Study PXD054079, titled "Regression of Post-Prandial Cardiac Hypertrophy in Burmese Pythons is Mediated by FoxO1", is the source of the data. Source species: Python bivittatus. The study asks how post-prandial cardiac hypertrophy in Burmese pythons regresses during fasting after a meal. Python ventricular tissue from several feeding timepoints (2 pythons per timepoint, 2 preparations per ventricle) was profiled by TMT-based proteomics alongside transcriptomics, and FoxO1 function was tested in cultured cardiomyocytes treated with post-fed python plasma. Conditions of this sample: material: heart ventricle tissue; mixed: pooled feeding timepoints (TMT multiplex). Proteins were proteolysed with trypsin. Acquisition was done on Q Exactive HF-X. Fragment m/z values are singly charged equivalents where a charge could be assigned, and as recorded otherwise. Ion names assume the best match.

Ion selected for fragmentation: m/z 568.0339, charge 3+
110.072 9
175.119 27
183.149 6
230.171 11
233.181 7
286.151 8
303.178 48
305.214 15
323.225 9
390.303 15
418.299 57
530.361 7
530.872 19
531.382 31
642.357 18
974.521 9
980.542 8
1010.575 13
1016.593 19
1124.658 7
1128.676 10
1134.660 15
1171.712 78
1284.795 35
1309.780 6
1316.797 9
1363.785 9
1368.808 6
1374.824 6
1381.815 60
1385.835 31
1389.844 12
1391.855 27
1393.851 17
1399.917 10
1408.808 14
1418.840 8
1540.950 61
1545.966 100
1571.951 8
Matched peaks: {"175.119": "y1 +R", "303.178": "y2 +Q", "642.357": "y5 +PIE", "1171.712": "y7 +PK[TMTpro]", "1284.795": "y8 +I", "418.299": "b1 +[TMTpro]-I", "531.382": "b2 +I", "530.872": "b4++ +PK[TMTpro]", "1399.917": "b7 +PIE", "286.151": "y2-NH3", "390.303": "a1", "530.361": "int(PK[TMTpro])", "305.214": "tag ion"}
Candidates, best first:
  [TMTpro]-IIPK[TMTpro]PIEQR (near certain, 99%)
Cleavages seen: 5 of 8
Source protein: 39S ribosomal protein L24, mitochondrial (MRPL24, A0A9F2R7T2)
Position in protein: 45-53
Protein's organism: Python bivittatus
Measured neutral mass: 1701.080 Da